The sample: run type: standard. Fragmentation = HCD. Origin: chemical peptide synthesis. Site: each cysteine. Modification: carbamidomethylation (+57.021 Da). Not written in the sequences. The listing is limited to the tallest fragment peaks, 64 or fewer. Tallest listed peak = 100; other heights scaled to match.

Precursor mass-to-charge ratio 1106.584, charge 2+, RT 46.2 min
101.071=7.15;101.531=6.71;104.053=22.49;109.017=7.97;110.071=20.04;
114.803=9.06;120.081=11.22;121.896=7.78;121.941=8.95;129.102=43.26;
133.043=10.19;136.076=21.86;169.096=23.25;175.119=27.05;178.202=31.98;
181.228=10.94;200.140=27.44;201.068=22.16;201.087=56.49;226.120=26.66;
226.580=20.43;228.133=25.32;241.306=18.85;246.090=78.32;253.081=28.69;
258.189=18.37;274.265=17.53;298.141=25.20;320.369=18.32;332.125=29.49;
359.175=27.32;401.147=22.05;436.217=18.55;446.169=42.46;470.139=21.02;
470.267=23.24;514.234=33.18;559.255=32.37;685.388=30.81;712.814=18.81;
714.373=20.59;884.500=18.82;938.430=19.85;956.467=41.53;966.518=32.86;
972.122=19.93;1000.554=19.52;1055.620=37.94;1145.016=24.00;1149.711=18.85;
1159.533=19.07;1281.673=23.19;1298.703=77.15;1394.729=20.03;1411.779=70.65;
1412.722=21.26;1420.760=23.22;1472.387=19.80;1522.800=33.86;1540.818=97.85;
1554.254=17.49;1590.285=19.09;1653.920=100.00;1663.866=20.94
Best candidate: AEMNILEINETLRPQLAEK, near certain, 99%
PTMs: none
Explained intensity: 41%
Precursor neutral mass: 2211.153 Da
Peak labels: y14 (1653.920), y13 (1540.818), y11 (1298.703), y12 (1411.779), b2 (201.087), y1-H2O (129.102), b4 (446.169), y9 (1055.620), y13-H2O (1522.800), b5 (559.255), y6 (685.388), b3 (332.125), MNI internal (359.175), y11-NH3 (1281.673), imm(M) (104.053), imm(Q) (101.071)